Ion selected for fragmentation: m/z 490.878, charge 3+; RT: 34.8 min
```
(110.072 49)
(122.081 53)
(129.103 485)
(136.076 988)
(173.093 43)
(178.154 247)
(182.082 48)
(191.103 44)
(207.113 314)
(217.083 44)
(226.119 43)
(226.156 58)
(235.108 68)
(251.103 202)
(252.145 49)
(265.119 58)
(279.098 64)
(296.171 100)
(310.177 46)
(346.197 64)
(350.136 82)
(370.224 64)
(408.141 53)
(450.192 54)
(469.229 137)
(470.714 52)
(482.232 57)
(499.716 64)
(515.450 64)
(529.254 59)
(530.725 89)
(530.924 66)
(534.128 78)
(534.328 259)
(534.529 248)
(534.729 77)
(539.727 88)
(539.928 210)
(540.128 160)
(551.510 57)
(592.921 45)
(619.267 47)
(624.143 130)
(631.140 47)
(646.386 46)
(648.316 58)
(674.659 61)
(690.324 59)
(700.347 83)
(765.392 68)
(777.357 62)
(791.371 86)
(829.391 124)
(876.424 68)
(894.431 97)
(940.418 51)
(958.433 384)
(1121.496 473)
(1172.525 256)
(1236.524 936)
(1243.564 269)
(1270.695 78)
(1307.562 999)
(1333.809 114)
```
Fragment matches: Imm-Y = 136.076, y1 = 182.082, a2 = 207.113, int ES = 217.083, b2 = 235.108, int DY-28 = 251.103, int DY = 279.098, y2 = 310.177, b3 = 350.136, int DYE = 408.141, y7-18^2 = 470.714, y5 = 700.347, y6-64 = 765.392, y6 = 829.391, y7-64 = 894.431, y7-18 = 940.418, y7 = 958.433, y8 = 1121.496, y9-64 = 1172.525, y9 = 1236.524, y10-64 = 1243.564, y10 = 1307.562
Likeliest peptide: YADYEESRM(ox)KY, high
PTMs: oxidation on M9
Monoisotopic mass: 1469.6133 Da
Matched intensity: 59%
Bonds covered: 8 of 10
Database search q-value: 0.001
Protein: Cleavage stimulation factor subunit 3 (CSTF3, Q12996)
Protein positions: 346-356
Order not fixed by the main ion series: S7-M9

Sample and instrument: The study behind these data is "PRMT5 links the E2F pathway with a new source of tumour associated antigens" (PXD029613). The biological material was derived from Homo sapiens. Conditions of this sample: strain: HCT116; material: colon cancer cells. Protease: none. Acquisition was done on Orbitrap Fusion Lumos.